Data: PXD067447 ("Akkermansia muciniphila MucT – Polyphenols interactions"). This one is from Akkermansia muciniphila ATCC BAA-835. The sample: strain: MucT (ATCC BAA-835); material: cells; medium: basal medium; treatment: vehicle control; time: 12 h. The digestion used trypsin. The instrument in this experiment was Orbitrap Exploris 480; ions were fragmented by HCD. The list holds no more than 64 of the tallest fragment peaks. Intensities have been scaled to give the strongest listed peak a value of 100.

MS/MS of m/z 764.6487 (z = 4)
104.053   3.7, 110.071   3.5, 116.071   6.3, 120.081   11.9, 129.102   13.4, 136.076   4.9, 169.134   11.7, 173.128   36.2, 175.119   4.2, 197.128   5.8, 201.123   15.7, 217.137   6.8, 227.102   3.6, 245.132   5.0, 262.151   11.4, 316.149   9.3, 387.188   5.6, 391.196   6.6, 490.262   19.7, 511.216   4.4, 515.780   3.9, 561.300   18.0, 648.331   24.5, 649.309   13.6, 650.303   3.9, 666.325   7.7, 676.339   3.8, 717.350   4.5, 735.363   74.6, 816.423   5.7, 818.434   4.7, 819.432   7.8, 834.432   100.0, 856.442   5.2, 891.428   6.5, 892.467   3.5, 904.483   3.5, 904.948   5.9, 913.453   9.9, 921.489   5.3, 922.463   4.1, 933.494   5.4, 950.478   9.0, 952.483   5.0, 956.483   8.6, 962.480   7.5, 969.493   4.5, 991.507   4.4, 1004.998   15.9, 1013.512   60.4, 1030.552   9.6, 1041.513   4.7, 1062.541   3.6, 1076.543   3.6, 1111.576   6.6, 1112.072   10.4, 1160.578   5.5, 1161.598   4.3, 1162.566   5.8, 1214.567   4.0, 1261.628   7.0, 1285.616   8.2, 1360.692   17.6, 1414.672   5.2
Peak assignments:
834.432,y(8)
735.363,y(7)
1013.512,b(17)^2
173.128,a(2)
648.331,y(6)
490.262,y(4)
561.300,y(5)
1360.692,b(12)
1004.998,b(17)-NH3^2
201.123,b(2)
120.081,F immonium
169.134,PV-CO internal
262.151,y(2)
1112.072,b(19)^2 M+1
1030.552,y(10)
316.149,b(3)
950.478,b(8)
956.483,b(16)^2
819.432,b(7)
1261.628,b(11)
1111.576,b(19)^2
391.196,y(3)
197.128,PV internal
1162.566,b(10)
816.423,y(8)-H2O
387.188,b(4)
933.494,y(9)
952.483,y(25)^3
136.076,Y immonium
818.434,b(14)^2
717.350,y(7)-H2O
175.119,y(1)
515.780,y(10)^2
104.053,M immonium
Best hit: SLDAYLRMPDVVKFFENPVVSSAVESR
Conf.: confident
Modifications: none
Molecular formula: C137H215N35O42S
Precursor error: +5.6 ppm
Backbone bonds with an ion: 20 of 26
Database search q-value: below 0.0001
Protein match: Tetratricopeptide repeat protein (Amuc_0543, B2UP11)
Measured neutral mass: 3054.566 Da
Order not shown by the fragments: S1-L2, Y5-R7, P9-D10, K13-F14, F15-E16